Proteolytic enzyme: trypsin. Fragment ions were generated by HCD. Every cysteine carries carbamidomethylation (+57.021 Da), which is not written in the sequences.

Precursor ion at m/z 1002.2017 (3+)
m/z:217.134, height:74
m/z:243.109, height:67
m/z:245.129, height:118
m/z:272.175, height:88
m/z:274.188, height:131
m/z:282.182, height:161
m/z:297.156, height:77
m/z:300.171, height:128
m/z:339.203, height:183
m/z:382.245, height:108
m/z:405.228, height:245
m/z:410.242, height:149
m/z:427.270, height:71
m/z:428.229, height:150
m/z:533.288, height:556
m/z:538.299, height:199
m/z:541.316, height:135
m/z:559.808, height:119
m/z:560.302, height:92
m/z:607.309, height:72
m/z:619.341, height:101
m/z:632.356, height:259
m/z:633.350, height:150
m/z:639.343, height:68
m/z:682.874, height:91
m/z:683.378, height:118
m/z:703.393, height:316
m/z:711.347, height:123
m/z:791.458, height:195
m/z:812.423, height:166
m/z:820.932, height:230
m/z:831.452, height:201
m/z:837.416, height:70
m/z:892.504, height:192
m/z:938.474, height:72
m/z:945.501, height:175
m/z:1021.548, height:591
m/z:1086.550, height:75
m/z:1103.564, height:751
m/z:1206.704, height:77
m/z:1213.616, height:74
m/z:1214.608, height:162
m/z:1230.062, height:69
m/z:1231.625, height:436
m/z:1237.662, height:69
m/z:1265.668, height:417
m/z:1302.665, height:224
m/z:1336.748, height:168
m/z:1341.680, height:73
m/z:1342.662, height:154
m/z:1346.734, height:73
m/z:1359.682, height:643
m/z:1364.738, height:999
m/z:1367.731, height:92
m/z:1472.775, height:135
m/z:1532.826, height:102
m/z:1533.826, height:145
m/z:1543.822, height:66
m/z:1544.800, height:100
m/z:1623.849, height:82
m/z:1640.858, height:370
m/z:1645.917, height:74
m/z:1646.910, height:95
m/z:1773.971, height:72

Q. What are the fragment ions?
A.
274.188,y2 +VR
405.228,y3 +M
533.288,y4 +Q
632.356,y5 +V
703.393,y6 +A
831.452,y7 +Q
945.501,y8 +N
1103.564,y10 +TG
1231.625,y11 +Q
1302.665,y12 +A
1359.682,y13 +G
1472.775,y14 +L
1640.858,y16 +PA
820.932,y16++
300.171,b2 +LW
428.229,b3 +Q
541.316,b4 +L
791.458,b6 +LH
892.504,b7 +T
1021.548,b8 +E
559.808,b9++ +P
1265.668,b10 +F
1364.738,b11 +V
682.874,b11++
1532.826,b13 +PA
1645.917,b14 +L
1773.971,b16 +GA
1213.616,y11-H2O
1214.608,y11-NH3
607.309,y11-H2O++
1341.680,y13-H2O
1342.662,y13-NH3
812.423,y16-NH3++
1346.734,b11-H2O
272.175,a2
1336.748,a11
217.134,int PF-CO
243.109,int NQ
245.129,int PF
282.182,int PAL
339.203,int PALG
410.242,int PALGA
538.299,int PALGAQ
683.378,b11++ 13C
1533.826,b13 13C
1646.910,b14 13C

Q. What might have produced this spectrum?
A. LWQLLHTEPFVPALGAQTGNQAVQMVR, probability 99%

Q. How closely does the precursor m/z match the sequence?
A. The expected m/z is 1002.1990, making the error +2.7 ppm.

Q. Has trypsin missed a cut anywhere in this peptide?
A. No, none.